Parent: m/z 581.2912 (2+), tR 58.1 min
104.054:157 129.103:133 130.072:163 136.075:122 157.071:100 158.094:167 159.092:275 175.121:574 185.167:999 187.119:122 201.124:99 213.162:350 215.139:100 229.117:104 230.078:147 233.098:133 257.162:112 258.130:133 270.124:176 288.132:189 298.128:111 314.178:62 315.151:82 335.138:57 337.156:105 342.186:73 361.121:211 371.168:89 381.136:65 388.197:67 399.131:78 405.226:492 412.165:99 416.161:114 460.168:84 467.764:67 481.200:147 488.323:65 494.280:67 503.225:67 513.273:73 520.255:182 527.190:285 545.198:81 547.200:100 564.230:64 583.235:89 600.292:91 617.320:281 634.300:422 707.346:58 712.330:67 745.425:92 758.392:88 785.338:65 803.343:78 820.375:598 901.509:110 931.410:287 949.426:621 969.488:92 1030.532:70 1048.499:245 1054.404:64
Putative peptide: IVEWNDMVR
Match confidence: secure
Other candidates: none found
PTMs: none; Chemical formula: C51H80N14O15S; Error: +2.6 ppm; Matched intensity: 61%; Cleavages seen: 7 of 8; Protein's organism: Corynebacterium glutamicum; Observed mass: 1160.568 Da
Peaks accounted for:
- 104.054: M immonium
- 158.094: y(1)-NH3
- 159.092: W immonium
- 175.121: y(1)
- 185.167: a(2)
- 201.124: int. VE-CO
- 213.162: b(2)
- 229.117: int. VE
- 230.078: int. ND
- 257.162: y(2)-NH3
- 361.121: int. NDM
- 388.197: y(3)-NH3
- 405.226: y(3)
- 416.161: int. WND
- 503.225: y(4)-NH3
- 520.255: y(4)
- 545.198: int. EWND
- 547.200: int. WNDM
- 634.300: y(5)
- 803.343: y(6)-NH3
- 820.375: y(6)
- 931.410: y(7)-H2O
- 949.426: y(7)
- 1048.499: y(8)

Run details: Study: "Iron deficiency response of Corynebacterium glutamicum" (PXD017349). Sample source (organism): Corynebacterium glutamicum ATCC 13032. The study examines how the soil bacterium Corynebacterium glutamicum adjusts its proteome to iron limitation during growth in glucose minimal medium. Wild-type cells were grown with regular (36 µM) or low (1 µM) iron in biological triplicates, with technical replicates, and harvested in late exponential phase. They were analysed by shotgun nanoLC-MS/MS and SWATH-MS quantification. Peptides were produced with trypsin as the protease. The peptides were measured on TripleTOF 6600.